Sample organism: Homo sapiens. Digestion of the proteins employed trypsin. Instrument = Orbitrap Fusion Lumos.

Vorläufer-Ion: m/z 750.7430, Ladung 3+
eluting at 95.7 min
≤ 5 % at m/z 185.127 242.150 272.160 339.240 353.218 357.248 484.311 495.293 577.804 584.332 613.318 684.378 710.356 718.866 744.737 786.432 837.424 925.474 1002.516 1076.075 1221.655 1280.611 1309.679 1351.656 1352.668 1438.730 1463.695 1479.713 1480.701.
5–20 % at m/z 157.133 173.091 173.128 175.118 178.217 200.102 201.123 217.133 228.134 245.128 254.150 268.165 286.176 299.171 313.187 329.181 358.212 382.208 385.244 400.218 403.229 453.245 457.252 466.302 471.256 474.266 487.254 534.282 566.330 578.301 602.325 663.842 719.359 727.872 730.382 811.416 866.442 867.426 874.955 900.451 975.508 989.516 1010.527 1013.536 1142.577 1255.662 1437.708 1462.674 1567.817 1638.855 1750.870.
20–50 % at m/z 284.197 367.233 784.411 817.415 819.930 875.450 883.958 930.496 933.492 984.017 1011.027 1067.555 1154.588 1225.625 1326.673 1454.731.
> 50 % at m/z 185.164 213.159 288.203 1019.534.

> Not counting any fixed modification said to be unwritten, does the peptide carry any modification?
None to report.

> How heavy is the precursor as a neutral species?
The value is 2249.207 Da, the product of (m/z − 1.00728) and 3.

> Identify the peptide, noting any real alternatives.
VLATVQALQTASHLSQQADLR
Confidence: 99%

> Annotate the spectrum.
{"157.133": "int(LA-CO)", "173.091": "int(AT)", "173.128": "int(TV-CO)", "175.118": "y1", "185.127": "int(LA)", "185.164": "a2", "200.102": "int(QA)", "201.123": "int(TV)", "213.159": "b2", "228.134": "int(VQ)", "242.150": "int(LQ)", "254.150": "int(ATV-H2O)", "268.165": "int(LAT-H2O)", "272.160": "int(ATV)", "284.197": "b3", "286.176": "int(LAT)", "288.203": "y2", "299.171": "int(VQA)", "313.187": "int(QAL)", "329.181": "int(TVQ)", "357.248": "a4", "367.233": "b4-H2O", "385.244": "b4", "400.218": "int(ATVQ)", "403.229": "y3", "466.302": "b5-H2O", "474.266": "y4", "484.311": "b5", "534.282": "y9++", "602.325": "y5", "613.318": "y11++", "663.842": "y12++", "718.866": "y13-H2O++", "719.359": "y13-NH3++", "727.872": "y13++", "730.382": "y6", "744.737": "prec-H2O+++", "784.411": "y14++", "811.416": "y15-NH3++", "817.415": "y7", "819.930": "y15++", "874.955": "y16-H2O++", "875.450": "y16-NH3++", "883.958": "y16++", "930.496": "y8", "933.492": "y17++", "975.508": "y18-NH3++", "984.017": "y18++", "1010.527": "y19-H2O++", "1011.027": "y19-NH3++", "1019.534": "y19++", "1067.555": "y9", "1076.075": "y20++", "1154.588": "y10", "1225.625": "y11", "1326.673": "y12", "1437.708": "y13-NH3", "1454.731": "y13", "1567.817": "y14", "1638.855": "y15"}

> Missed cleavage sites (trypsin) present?
There are none.

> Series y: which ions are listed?
y1, y2, y3, y4, y5, y6, y7, y8, y9, y10, y11, y12, y13, y14, y15, y16, y17, y18, y19 and y20.

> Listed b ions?
b2, b3, b4 and b5.